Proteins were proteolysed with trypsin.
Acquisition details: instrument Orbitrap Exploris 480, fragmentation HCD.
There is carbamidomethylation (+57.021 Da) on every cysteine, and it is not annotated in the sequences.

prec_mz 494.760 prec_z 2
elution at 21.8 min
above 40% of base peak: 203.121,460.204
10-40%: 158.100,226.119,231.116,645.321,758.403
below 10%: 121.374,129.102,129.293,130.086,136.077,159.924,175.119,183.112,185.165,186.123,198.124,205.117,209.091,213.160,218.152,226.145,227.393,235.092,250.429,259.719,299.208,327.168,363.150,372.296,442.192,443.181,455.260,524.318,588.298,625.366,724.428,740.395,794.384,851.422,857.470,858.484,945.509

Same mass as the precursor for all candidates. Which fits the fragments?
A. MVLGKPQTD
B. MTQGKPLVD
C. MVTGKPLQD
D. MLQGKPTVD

A

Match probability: 99%
Annotated peaks:
235.092  y(2)
363.150  y(3)
460.204  y(4)
588.298  y(5)
645.321  y(6)
758.403  y(7)
857.470  y(8)
231.116  b(2)
442.192  y(4)-18
443.181  y(4)-17
740.395  y(7)-18
203.121  a(2)
185.165  int. VL-28
186.123  int. GK
198.124  int. PQ-28
213.160  int. VL
226.119  int. PQ
299.208  int. LGK
327.168  int. PQT
455.260  int. KPQT